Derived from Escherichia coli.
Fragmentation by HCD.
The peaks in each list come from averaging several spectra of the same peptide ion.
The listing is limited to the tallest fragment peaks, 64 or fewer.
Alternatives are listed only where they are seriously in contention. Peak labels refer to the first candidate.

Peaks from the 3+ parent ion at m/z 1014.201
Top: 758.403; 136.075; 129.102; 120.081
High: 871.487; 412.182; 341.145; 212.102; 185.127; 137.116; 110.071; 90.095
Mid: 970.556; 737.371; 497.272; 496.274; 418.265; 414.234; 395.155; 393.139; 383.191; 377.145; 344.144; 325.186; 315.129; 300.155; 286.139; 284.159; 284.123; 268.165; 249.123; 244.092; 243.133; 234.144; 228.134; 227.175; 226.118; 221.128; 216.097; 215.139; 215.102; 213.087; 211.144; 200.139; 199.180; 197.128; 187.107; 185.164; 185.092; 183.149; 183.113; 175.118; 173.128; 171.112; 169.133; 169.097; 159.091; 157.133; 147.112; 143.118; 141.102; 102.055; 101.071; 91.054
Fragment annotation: y1 = 147.11, y2 = 234.14, y4 = 418.27, y7 = 758.40, y8 = 871.49, y9 = 970.56, b2 = 171.11, b4 = 414.23, y1-H2O = 129.10, b3-H2O²⁺ = 141.10, a2 = 143.12, int. GLD = 286.14, int. NEA = 315.13, int. LPN = 325.19, int. PNE = 341.15, int. DVE = 344.14, int. FND = 377.15, int. NDY = 393.14, int. PNEA = 412.18, imm E = 102.06, imm F = 120.08, imm Y = 136.08
Hits: {"VAKDKYGLDVELVTFNDYVLPNEALSK": 0.90}
Calculated mass: 3039.5805 Da | Protein match: D-methionine-binding lipoprotein MetQ (metQ, P28635) | Position in protein: 52-78 | Residues the ladder does not order: V1-A2, K3-D4, K5-Y18, P21-E23, A24-L25